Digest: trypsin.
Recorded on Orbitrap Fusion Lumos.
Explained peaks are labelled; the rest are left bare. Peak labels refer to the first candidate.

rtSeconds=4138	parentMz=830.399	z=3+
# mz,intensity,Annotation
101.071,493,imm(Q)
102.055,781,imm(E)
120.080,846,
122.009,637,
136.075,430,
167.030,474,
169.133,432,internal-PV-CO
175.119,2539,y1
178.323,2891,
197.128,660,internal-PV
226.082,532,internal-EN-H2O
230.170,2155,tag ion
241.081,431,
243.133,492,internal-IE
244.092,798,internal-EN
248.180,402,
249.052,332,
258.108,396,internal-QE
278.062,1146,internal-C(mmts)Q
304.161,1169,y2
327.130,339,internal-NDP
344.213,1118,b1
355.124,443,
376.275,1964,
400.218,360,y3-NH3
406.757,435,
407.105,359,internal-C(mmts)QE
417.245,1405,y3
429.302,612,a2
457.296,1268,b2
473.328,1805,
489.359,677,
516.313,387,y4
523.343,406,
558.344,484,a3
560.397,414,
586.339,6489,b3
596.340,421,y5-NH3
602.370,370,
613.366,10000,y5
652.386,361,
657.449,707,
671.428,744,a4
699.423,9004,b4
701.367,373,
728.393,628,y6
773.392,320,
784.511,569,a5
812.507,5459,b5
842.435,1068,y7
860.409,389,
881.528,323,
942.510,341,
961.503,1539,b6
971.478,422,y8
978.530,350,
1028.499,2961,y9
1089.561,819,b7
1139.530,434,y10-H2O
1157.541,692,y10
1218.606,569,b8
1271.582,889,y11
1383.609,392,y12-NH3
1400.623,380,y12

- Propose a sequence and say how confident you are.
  {"(tmt)-NIELIC(mmts)QENEGENDPVLQ(deam)R": "99%"}

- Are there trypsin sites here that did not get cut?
  No.

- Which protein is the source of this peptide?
  Microtubule-associated protein RP/EB family member 1 (Mapre1, Q61166), residues 223 to 241.